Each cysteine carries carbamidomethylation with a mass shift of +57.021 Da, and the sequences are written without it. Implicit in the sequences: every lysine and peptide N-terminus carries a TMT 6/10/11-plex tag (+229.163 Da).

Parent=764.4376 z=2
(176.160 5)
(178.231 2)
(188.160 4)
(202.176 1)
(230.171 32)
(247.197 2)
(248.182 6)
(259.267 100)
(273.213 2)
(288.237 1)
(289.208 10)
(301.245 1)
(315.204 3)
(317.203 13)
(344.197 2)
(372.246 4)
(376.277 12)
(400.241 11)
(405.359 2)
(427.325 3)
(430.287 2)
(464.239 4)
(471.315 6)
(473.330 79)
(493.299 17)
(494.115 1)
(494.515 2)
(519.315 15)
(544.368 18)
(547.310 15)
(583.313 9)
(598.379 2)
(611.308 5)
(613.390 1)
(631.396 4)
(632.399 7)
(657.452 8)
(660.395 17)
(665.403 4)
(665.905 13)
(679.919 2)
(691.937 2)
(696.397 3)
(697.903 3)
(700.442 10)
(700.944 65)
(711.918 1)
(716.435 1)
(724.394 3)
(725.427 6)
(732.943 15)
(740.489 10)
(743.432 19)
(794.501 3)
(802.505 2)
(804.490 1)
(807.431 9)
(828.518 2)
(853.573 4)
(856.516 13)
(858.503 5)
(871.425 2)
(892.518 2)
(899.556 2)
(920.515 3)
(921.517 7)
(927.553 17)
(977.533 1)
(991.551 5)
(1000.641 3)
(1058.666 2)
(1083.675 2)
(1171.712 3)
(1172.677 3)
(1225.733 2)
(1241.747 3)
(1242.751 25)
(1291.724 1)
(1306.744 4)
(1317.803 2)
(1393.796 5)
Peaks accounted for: 230.171 = cleaved tag, 289.208 = a1, 317.203 = b1, 376.277 = y1, 400.241 = b2-CH4SO, 464.239 = b2, 473.330 = y2, 544.368 = y3, 547.310 = b3-CH4SO, 583.313 = a3, 611.308 = b3, 657.452 = y4, 660.395 = b4-CH4SO, 696.397 = a4, 724.394 = b4, 740.489 = y5-CH4SO, 804.490 = y5, 807.431 = b5-CH4SO, 853.573 = y6-CH4SO, 871.425 = b5, 920.515 = b6-CH4SO, 991.551 = b7-CH4SO, 1000.641 = y7-CH4SO
Rank 1: SM[Oxidation]FLM[Oxidation]LAPK (99%)
Modified residues: oxidation on M2 and oxidation on M5
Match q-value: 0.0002
Organism: Bacillus subtilis
Neutral mass: 1526.861 Da

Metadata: The sample was sourced from Bacillus subtilis PY79. Sample details: strain: PY79; material: mature spores; extract: high pH reversed-phase peptide fraction; fraction: 8. The protease used was trypsin. These spectra were measured on Orbitrap Fusion.